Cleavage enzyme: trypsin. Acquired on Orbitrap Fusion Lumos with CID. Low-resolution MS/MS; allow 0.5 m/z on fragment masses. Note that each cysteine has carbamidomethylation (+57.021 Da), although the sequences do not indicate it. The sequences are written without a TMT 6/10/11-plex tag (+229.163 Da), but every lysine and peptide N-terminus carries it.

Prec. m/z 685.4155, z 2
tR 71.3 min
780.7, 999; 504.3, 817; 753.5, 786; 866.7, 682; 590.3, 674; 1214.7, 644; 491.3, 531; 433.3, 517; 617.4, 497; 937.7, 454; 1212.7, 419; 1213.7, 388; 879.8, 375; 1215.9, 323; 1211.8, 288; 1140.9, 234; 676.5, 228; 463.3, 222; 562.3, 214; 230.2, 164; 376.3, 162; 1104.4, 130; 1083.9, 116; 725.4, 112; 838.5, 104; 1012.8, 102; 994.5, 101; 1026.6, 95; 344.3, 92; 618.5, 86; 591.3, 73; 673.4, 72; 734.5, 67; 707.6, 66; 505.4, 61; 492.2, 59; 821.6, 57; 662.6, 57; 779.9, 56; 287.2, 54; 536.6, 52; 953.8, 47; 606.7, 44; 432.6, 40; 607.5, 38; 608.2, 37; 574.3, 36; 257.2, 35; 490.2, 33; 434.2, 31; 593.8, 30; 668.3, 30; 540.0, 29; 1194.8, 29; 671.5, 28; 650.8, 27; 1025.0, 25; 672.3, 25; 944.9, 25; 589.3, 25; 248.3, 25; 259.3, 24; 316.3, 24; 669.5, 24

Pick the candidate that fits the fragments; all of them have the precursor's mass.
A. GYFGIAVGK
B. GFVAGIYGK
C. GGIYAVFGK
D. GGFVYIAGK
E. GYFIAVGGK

GGFVYIAGK, listed as D.

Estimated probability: 0.99
Fragment assignments:
| m/z | ion |
|---|---|
| 259.3 | a1 |
| 287.2 | b1 |
| 316.3 | a2 |
| 344.3 | b2 |
| 376.3 | y1 |
| 433.3 | y2 |
| 434.2 | y2 isotope |
| 463.3 | a3 |
| 491.3 | b3 |
| 492.2 | b3 isotope |
| 504.3 | y3 |
| 505.4 | y3 isotope |
| 562.3 | a4 |
| 590.3 | b4 |
| 591.3 | b4 isotope |
| 617.4 | y4 |
| 618.5 | y4 isotope |
| 676.5 | precursor-H2O++ |
| 725.4 | a5 |
| 753.5 | b5 |
| 780.7 | y5 |
| 838.5 | a6 |
| 866.7 | b6 |
| 879.8 | y6 |
| 937.7 | b7 |
| 994.5 | b8 |
| 1026.6 | y7 |
| 1083.9 | y8 |